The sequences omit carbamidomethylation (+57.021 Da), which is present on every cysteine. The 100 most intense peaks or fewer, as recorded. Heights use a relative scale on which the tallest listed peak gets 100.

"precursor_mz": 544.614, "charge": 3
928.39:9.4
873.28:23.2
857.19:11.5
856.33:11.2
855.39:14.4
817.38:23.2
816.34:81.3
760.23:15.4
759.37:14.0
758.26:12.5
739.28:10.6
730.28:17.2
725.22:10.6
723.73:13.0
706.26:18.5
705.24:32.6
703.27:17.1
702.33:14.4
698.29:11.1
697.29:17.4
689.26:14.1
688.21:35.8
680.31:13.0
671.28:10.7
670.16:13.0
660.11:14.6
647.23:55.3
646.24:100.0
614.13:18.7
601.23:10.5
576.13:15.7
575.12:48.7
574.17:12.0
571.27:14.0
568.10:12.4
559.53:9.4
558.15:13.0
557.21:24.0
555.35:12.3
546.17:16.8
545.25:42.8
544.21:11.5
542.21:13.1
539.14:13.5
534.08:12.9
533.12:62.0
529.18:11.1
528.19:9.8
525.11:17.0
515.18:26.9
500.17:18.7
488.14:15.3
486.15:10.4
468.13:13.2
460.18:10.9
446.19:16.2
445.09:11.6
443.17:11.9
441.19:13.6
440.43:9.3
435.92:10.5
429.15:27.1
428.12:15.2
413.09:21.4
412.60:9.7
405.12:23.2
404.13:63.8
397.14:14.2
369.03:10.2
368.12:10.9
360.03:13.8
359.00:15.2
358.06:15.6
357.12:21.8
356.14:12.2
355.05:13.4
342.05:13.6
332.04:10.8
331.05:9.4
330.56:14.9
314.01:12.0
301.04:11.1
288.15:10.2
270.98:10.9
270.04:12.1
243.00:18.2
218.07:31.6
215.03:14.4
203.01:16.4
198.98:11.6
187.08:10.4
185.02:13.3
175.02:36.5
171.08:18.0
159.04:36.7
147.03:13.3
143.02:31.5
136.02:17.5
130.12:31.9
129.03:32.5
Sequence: DSEKDLQGIIEWAK (0.99)
Explained intensity: 43% | Bond coverage: 12 of 13 | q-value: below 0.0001 | Protein: L-glutamate gamma-semialdehyde dehydrogenase (Tery_3446, Q10YY5) | Location: 288-301 | Species: Trichodesmium erythraeum | Measured neutral mass: 1630.820 Da | Order taken from the database: D1-S2
Explained peaks: y1-H2O+ at 129.03, y1+ at 147.03, imm. W at 159.04, a2+ at 175.02, b2+ at 203.01, y2+ at 218.07, b5++ at 288.15, b3-H2O+ at 314.01, b3+ at 332.04, y3+ at 404.13, y3+ iso1 at 405.12, b4+ at 460.18, y4-H2O+ at 515.18, y9++ at 529.18, y4+ at 533.12, y4+ iso1 at 534.08, b5+ at 575.12, b5+ iso1 at 576.13, y5+ at 646.24, y5+ iso1 at 647.23, b6-H2O+ at 670.16, b6+ at 688.21, b6+ iso1 at 689.26, y6+ at 759.37, y7+ at 816.34, y7+ iso1 at 817.38, b8+ at 873.28

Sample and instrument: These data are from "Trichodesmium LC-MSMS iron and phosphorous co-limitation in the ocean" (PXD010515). The origin of the sample is Trichodesmium erythraeum IMS101. Recorded for this sample: strain: IMS101. Enzyme: trypsin. The spectra were recorded on Orbitrap Fusion. Fragment masses are of low resolution, good to about 0.5 m/z.